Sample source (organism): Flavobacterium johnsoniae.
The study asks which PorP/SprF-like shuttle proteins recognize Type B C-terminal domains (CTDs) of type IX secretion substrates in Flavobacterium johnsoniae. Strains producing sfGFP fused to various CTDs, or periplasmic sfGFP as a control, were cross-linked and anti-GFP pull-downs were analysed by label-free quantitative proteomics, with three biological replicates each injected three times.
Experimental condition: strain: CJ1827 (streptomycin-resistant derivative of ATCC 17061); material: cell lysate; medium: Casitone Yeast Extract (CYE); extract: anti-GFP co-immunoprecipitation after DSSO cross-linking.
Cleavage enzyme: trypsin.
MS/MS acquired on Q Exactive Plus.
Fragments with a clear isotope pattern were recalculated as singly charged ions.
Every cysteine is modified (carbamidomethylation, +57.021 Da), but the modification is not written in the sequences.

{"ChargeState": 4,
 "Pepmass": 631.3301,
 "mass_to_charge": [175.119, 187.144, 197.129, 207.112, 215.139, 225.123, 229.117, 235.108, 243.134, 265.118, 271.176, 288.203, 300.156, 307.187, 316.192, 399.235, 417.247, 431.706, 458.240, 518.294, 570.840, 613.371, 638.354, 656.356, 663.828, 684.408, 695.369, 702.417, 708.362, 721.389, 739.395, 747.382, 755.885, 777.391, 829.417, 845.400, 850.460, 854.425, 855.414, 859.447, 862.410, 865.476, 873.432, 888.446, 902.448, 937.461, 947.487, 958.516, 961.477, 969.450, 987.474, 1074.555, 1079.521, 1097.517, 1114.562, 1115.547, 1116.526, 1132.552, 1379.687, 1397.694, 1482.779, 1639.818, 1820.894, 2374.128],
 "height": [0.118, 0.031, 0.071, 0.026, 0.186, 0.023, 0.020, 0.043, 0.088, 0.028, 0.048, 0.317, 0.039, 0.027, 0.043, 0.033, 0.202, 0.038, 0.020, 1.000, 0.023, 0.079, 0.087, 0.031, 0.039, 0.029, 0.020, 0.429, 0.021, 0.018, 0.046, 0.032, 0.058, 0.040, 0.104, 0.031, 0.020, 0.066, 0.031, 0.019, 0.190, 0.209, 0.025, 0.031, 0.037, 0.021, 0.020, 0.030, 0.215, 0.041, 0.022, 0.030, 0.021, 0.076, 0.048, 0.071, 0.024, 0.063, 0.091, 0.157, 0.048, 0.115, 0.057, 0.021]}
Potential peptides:
- ELGDKLTDDQKTAIEYALTELR (firm, 99%)
Precursor mass error: +0.1 ppm | Bonds covered: 11 of 21 | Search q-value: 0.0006 | Protein match: Chaperone protein DnaK (dnaK, A5FGL1) | Location: 546-567 | Species: Flavobacterium johnsoniae | Order taken from the database: E1-L2, D4-L6, T7-A13, I14-E15
Labelled peaks: 175.12 -> y1 | 207.11 -> internal YA-28 | 215.14 -> a2 | 225.12 -> b2-18 | 235.11 -> internal YA | 243.13 -> b2 | 271.18 -> y2-17 | 288.20 -> y2 | 300.16 -> b3 | 307.19 -> y5-18^2 | 316.19 -> y5^2 | 399.24 -> y3-18 | 417.25 -> y3 | 518.29 -> y4 | 613.37 -> y5-18 | 638.35 -> b6-18 | 656.36 -> b6 | 663.83 -> b12-18^2 | 684.41 -> y6-18 | 702.42 -> y6 | 708.36 -> b13^2 | 739.40 -> b7-18 | 755.89 -> b14-18^2 | 829.42 -> b15^2 | 854.43 -> b8-18 | 855.41 -> b8-17 | 865.48 -> y7 | 937.46 -> b17-18^2 | 969.45 -> b9-18 | 1097.52 -> b10-18 | 1397.69 -> b13-18 | 1639.82 -> b15-18 | 1820.89 -> b16